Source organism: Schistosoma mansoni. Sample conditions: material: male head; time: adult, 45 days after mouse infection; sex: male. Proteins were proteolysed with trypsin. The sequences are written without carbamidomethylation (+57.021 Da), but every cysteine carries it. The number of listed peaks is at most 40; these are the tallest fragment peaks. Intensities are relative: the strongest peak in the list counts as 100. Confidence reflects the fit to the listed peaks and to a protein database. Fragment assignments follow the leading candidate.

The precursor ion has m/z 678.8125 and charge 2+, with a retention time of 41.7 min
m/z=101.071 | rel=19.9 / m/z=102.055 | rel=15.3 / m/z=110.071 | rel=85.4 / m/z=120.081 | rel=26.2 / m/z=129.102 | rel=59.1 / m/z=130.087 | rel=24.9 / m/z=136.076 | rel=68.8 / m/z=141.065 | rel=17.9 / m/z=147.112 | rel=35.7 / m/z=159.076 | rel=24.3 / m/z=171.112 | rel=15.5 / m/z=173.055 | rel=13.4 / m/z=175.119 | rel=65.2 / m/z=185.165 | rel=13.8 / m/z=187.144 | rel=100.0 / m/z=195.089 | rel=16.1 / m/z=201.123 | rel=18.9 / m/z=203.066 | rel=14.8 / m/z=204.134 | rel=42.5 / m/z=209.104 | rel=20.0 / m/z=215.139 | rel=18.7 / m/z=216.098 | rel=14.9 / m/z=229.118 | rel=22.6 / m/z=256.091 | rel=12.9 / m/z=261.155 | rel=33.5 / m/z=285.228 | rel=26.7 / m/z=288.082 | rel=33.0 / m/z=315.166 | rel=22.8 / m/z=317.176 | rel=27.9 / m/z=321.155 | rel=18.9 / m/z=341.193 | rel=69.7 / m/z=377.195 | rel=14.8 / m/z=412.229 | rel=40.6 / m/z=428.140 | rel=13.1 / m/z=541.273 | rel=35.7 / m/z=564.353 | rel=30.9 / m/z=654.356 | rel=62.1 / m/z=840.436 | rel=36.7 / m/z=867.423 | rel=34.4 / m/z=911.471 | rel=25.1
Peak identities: H immonium (110.07) | y3 (341.19) | y6 (654.36) | y1-H2O (129.10) | y2 (204.13) | y4 (412.23) | y7 (840.44) | y5 (541.27) | y1 (147.11) | internal N[Deamidated]GD (288.08) | y8 (911.47) | y1-NH3 (130.09) | b2 (159.08) | internal AH (209.10) | b2-H2O (141.07) | internal HG (195.09) | E immonium (102.06) | internal SN[Deamidated] (203.07) | internal N[Deamidated]G (173.06) | b5-H2O (428.14) | b3-H2O (256.09)
Likeliest peptide: ASN[Deamidated]GDAWLEAHGK, probability 0.95
Modified residues: deamidation on N3
Formula: C58H85N17O21
Error: -0.1 ppm
Matched intensity: 54%
Protein's organism: Schistosoma mansoni
Observed mass: 1355.610 Da